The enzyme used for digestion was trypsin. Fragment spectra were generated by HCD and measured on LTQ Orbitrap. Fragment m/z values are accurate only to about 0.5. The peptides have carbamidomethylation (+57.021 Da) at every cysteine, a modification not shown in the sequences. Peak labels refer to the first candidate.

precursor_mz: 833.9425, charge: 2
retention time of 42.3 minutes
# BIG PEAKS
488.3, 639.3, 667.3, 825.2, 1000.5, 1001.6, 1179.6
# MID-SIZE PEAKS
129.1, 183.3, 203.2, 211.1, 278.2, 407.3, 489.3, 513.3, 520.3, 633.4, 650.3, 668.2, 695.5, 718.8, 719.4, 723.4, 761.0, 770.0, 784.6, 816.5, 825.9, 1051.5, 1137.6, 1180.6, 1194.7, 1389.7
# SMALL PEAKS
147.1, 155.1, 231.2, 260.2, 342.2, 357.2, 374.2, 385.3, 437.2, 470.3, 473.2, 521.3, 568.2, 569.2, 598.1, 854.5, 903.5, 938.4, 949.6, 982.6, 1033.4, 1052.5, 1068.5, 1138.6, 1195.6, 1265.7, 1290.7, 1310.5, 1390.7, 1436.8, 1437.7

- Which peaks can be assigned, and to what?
  - 147.1: y1
- 278.2: y2
- 488.3: y4
- 816.5: y7
- 903.5: y8
- 1000.5: y9
- 1137.6: y10
- 1194.7: y11
- 598.1: y11²⁺
- 1265.7: y12
- 633.4: y12²⁺
- 1436.8: y14
- 718.8: y14²⁺
- 784.6: y15²⁺
- 231.2: b2
- 473.2: b5
- 667.3: b7
- 938.4: b10
- 1051.5: b11
- 1179.6: b12
- 1389.7: b14
- 695.5: b14²⁺
- 761.0: b15²⁺
- 129.1: y1-H2O
- 470.3: y4-H2O
- 982.6: y9-H2O
- 385.3: b4-NH3
- 513.3: b6-NH3
- 650.3: b7-NH3
- 1033.4: b11-H2O
- 203.2: a2
- 639.3: a7 or b13²⁺
- 825.2: parent-H2O²⁺
- 489.3: y4 13C
- 668.2: b7 13C
- 1001.6: y9 13C
- 1052.5: b11 13C
- 1138.6: y10 13C
- 1180.6: b12 13C
- 1195.6: y11 13C
- 1390.7: b14 13C
- 1437.7: y14 13C

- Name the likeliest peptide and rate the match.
  VMGNAGHPSSLKPIMK (99%)

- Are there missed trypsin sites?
  Zero missed sites.

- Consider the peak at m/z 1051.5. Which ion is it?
  m/z 1051.5 is labelled b11, which refers to the first 11 residues (VMGNAGHPSSL), charge 1+.

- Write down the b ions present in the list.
  b2, b5, b7, b10, b11, b12, b14 and b15.

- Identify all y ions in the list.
  y1, y2, y4, y7, y8, y9, y10, y11, y12, y14 and y15.